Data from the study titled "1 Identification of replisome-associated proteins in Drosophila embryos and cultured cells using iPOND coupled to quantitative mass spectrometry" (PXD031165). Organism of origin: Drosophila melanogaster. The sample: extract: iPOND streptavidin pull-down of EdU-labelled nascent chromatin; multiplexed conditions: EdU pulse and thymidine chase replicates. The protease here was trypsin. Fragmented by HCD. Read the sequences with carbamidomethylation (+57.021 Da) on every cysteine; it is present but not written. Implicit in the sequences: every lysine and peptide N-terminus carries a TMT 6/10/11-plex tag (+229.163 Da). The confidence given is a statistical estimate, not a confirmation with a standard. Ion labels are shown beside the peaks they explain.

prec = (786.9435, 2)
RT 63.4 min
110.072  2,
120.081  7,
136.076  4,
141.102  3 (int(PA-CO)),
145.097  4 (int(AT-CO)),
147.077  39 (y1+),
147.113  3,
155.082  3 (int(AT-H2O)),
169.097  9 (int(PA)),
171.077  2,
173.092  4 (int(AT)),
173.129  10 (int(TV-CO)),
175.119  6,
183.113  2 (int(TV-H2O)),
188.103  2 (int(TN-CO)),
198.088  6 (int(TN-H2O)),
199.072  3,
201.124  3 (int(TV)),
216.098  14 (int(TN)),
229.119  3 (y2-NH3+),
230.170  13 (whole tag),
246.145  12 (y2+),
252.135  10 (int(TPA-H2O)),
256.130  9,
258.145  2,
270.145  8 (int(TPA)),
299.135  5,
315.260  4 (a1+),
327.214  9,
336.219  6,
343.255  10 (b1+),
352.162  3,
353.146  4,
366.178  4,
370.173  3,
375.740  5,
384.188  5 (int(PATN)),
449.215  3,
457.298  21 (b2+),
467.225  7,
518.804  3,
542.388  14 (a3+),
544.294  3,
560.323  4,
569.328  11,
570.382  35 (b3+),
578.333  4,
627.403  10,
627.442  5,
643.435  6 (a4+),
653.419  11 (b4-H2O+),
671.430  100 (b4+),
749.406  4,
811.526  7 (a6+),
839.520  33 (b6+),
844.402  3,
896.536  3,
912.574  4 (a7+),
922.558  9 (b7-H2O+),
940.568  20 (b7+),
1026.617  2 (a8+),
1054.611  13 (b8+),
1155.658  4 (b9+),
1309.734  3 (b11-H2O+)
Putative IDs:
1. LNITPATNTATVQ: firm
PTMs: only the fixed ones
Error: +0.2 ppm
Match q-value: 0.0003
Protein match: Lamin Dm0 (Lam, P08928)
Location: 410-422
Species: Drosophila melanogaster
Peptide ends: one end was not made by the enzyme
Order not shown by the fragments: P5-A6, A10-T11